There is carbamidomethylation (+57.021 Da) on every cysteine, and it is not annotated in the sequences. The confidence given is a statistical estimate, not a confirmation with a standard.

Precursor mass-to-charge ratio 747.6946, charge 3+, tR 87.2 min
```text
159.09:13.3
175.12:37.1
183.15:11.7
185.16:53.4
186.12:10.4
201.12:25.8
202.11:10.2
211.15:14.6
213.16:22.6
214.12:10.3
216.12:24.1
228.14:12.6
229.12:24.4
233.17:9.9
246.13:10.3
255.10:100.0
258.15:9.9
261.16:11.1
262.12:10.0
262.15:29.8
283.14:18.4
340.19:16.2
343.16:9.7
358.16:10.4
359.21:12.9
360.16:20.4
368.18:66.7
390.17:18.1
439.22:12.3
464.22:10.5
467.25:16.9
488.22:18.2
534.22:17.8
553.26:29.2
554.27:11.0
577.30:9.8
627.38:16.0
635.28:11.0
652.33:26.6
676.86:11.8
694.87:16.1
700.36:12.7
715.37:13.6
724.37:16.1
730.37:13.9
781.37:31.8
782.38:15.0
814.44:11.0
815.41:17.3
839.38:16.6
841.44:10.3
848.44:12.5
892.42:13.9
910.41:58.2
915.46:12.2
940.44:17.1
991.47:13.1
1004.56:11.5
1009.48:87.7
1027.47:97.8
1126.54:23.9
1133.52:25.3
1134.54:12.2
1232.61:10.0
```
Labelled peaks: 439.22 y_3; 553.26 y_4; 652.33 y_5; 781.37 y_6; 910.41 y_7; 1009.48 y_8; 213.16 b_2; 700.36 b_7; 815.41 b_8; 1133.52 b_11; 1232.61 b_12; 258.15 y_2-H2O; 892.42 y_7-H2O; 991.47 y_8-H2O; 185.16 a_2; 343.16 int(EVN)
Shortlist:
#1 VIDGPFADFNGVVEEVNYEK	secure
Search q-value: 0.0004; Observed mass: 2240.062 Da; Order not fixed by the main ion series: V1-I2, D3-A7, F9-G11, Y18-K20

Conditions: The peptides result from digestion with trypsin. For these measurements the instrument was Q Exactive HF-X and fragmentation was done by HCD.